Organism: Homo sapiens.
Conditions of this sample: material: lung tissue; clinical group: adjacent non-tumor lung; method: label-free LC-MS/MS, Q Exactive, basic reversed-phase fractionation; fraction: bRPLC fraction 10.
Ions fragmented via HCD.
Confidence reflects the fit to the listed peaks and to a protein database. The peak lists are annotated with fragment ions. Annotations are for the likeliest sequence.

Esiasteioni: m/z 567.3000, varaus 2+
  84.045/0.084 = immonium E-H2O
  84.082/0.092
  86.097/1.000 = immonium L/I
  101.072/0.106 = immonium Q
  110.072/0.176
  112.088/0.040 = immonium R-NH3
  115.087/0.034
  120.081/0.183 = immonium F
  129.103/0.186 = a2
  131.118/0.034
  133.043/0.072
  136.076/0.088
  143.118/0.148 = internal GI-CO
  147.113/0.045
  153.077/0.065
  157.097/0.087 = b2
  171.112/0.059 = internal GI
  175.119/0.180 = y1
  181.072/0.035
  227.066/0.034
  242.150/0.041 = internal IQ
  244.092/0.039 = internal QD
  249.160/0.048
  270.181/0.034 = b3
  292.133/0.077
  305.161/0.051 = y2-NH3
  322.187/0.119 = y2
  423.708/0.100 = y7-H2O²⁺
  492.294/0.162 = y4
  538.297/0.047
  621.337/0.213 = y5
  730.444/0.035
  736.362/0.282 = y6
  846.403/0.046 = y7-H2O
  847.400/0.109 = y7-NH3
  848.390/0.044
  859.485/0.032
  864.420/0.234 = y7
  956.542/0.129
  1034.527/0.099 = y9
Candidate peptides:
#1 VGIQDEGIFR [99%]
Chemical formula: C50H80N14O16 | Calculated monoisotopic mass: 1132.5877 Da | Mass error: -2.0 ppm | Matched intensity: 77% | Bonds covered: 8 of 9 | Organism: Homo sapiens